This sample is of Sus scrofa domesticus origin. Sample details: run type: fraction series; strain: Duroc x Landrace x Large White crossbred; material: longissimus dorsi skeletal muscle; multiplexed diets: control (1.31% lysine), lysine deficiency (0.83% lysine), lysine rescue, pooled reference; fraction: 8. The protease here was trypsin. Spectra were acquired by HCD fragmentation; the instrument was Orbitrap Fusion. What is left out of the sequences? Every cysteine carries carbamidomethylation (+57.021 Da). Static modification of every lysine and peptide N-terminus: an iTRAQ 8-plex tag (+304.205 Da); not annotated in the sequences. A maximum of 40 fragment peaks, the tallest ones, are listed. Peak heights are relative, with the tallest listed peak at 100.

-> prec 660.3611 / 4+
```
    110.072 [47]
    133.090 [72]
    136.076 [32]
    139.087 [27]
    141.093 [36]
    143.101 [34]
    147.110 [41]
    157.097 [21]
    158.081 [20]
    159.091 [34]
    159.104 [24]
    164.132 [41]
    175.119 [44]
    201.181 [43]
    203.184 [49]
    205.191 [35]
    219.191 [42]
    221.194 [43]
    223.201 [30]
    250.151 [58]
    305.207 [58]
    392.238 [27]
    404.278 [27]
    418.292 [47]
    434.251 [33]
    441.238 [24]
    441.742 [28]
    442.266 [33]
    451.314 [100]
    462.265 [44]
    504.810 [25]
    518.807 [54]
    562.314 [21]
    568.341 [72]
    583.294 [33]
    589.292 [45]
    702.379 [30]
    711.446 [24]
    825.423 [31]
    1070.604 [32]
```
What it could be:
- VIGHPDIVINNAAGNFISPTER (confidence 90%)
Mods: only the fixed ones
Chemical formula: C110[13C]7H188N33[15N]O35
Calculated mass: 2637.4182 Da
Precursor error: -1.1 ppm
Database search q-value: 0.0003
Protein: 2,4-dienoyl-CoA reductase [(3E)-enoyl-CoA-producing], mitochondrial (DECR1, A0A4X1UDE2)
Location: 158-179
Measured neutral mass: 2637.415 Da
Assigned peaks:
```
    110.072 [47] [imm(H)]
    133.090 [72] [n/a]
    136.076 [32] [n/a]
    139.087 [27] [n/a]
    141.093 [36] [n/a]
    143.101 [34] [n/a]
    147.110 [41] [n/a]
    157.097 [21] [n/a]
    158.081 [20] [n/a]
    159.091 [34] [n/a]
    159.104 [24] [n/a]
    164.132 [41] [n/a]
    175.119 [44] [y1]
    201.181 [43] [n/a]
    203.184 [49] [n/a]
    205.191 [35] [n/a]
    219.191 [42] [n/a]
    221.194 [43] [n/a]
    223.201 [30] [n/a]
    250.151 [58] [n/a]
    305.207 [58] [n/a]
    392.238 [27] [n/a]
    404.278 [27] [b1]
    418.292 [47] [n/a]
    434.251 [33] [n/a]
    441.238 [24] [n/a]
    441.742 [28] [n/a]
    442.266 [33] [n/a]
    451.314 [100] [n/a]
    462.265 [44] [b6++]
    504.810 [25] [n/a]
    518.807 [54] [b7++]
    562.314 [21] [n/a]
    568.341 [72] [b8++]
    583.294 [33] [n/a]
    589.292 [45] [y5]
    702.379 [30] [y6]
    711.446 [24] [b4]
    825.423 [31] [n/a]
    1070.604 [32] [n/a]
```